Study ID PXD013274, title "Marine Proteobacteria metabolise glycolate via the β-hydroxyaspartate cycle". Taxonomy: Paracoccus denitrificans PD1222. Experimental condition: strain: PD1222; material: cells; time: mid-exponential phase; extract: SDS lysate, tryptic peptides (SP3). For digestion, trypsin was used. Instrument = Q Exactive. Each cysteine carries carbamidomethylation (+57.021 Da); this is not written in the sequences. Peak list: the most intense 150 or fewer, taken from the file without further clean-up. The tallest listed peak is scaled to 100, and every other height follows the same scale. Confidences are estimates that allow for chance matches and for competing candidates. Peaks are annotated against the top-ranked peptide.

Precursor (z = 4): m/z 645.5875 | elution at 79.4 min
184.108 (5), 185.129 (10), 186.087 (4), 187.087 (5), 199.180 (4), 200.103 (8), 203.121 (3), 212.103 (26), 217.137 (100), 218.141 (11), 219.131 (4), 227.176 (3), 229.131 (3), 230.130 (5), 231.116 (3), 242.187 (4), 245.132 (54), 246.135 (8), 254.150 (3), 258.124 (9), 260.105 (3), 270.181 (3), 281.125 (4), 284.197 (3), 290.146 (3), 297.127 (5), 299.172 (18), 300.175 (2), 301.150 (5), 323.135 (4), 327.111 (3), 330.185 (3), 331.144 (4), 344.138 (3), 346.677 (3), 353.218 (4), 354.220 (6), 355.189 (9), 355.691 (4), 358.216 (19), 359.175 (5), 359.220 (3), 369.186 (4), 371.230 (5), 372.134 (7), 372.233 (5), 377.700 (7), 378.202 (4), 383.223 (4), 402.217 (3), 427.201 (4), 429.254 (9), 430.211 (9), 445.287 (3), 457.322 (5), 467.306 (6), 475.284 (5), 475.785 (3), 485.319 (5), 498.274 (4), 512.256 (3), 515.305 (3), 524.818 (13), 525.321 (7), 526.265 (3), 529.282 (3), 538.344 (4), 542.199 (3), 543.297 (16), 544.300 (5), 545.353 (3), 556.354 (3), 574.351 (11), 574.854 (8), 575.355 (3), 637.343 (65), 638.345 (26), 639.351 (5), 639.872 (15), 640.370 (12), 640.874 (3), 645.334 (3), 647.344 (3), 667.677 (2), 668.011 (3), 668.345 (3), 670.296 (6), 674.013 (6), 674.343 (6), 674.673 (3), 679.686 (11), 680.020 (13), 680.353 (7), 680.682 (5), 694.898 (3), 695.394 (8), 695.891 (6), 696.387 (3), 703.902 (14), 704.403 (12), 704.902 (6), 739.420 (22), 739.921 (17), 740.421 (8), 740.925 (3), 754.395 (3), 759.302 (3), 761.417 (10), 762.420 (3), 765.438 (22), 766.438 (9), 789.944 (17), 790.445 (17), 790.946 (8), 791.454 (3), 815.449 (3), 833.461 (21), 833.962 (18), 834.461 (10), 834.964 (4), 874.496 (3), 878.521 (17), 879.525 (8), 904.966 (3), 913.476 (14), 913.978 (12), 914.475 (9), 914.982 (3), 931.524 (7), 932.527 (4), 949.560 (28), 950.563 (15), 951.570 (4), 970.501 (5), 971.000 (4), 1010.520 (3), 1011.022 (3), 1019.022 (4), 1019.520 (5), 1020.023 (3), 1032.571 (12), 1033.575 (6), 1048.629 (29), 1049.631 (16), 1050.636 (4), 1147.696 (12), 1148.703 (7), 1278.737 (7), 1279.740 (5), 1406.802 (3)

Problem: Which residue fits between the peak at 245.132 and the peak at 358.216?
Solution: The spacing comes out at 113.084. That corresponds to leucine or isoleucine (L/I), residue mass 113.084.

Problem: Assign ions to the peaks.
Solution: 290.146 -> y2, 637.343 -> y5, 765.438 -> y6, 383.223 -> y6(2+), 878.521 -> y7, 949.560 -> y8, 475.284 -> y8(2+), 1048.629 -> y9, 524.818 -> y9(2+), 1147.696 -> y10, 574.351 -> y10(2+), 1278.737 -> y11, 639.872 -> y11(2+), 1406.802 -> y12, 703.902 -> y12(2+), 739.420 -> y13(2+), 789.944 -> y14(2+), 833.461 -> y15(2+), 913.476 -> y16(2+), 970.501 -> y17(2+), 1019.022 -> y18(2+), 679.686 -> y18(3+), 245.132 -> b2, 358.216 -> b3, 429.254 -> b4, 543.297 -> b5, 754.395 -> b7, 694.898 -> y12-H2O(2+), 695.394 -> y12-NH3(2+), 904.966 -> y16-NH3(2+), 1010.520 -> y18-NH3(2+), 526.265 -> b5-NH3, 217.137 -> a2, 515.305 -> a5, 184.108 -> int. NP-CO, 185.129 -> int. IA, 186.087 -> int. AN, 199.180 -> int. II-CO, 200.103 -> int. AQ, 203.121 -> int. MV-CO, 212.103 -> int. NP, 227.176 -> int. II, 231.116 -> int. MV, 242.187 -> int. LK, 260.105 -> int. QM, 270.181 -> int. VVA, 284.197 -> int. VAL, 299.172 -> int. IAN, 301.150 -> int. TAQ, 330.185 -> int. MVV, 331.144 -> int. AQM, 359.175 -> int. QMV, 372.134 -> int. PNC, 430.211 -> int. AQMV, 218.141 -> a2 iso1, 246.135 -> b2 iso1, 300.175 -> int. IAN iso1, 359.220 -> b3 iso1, 475.785 -> y8(2+) iso1, 525.321 -> y9(2+) iso1, 544.300 -> b5 iso1, 574.854 -> y10(2+) iso1, 575.355 -> y10(2+) iso2, 638.345 -> y5 iso1, 639.351 -> y5 iso2, 640.370 -> y11(2+) iso1, 640.874 -> y11(2+) iso2, 680.020 -> y18(3+) iso1, 680.353 -> y18(3+) iso2, 680.682 -> y18(3+) iso3, 695.891 -> y12-NH3(2+) iso1, 696.387 -> y12-NH3(2+) iso2, 704.403 -> y12(2+) iso1, 704.902 -> y12(2+) iso2, 739.921 -> y13(2+) iso1, 740.421 -> y13(2+) iso2, 740.925 -> y13(2+) iso3, 766.438 -> y6 iso1, 790.445 -> y14(2+) iso1, 790.946 -> y14(2+) iso2, 791.454 -> y14(2+) iso3, 833.962 -> y15(2+) iso1, 834.461 -> y15(2+) iso2, 834.964 -> y15(2+) iso3, 879.525 -> y7 iso1, 913.978 -> y16(2+) iso1, 914.475 -> y16(2+) iso2, 914.982 -> y16(2+) iso3, 950.563 -> y8 iso1, 951.570 -> y8 iso2, 971.000 -> y17(2+) iso1, 1011.022 -> y18-NH3(2+) iso1, 1019.520 -> y18(2+) iso1, 1020.023 -> y18(2+) iso2, 1049.631 -> y9 iso1, 1050.636 -> y9 iso2, 1148.703 -> y10 iso1, 1279.740 -> y11 iso1

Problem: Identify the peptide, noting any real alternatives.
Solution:
1. MIIANPNCSTAQMVVALKPLHDR, almost certain

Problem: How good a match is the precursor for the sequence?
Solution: The calculated m/z comes out at 645.5868, for an error of +1.0 ppm.

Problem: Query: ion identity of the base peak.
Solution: m/z 217.137 is assigned as a2, that is, the first 2 residues (MI), charge 1+, minus CO.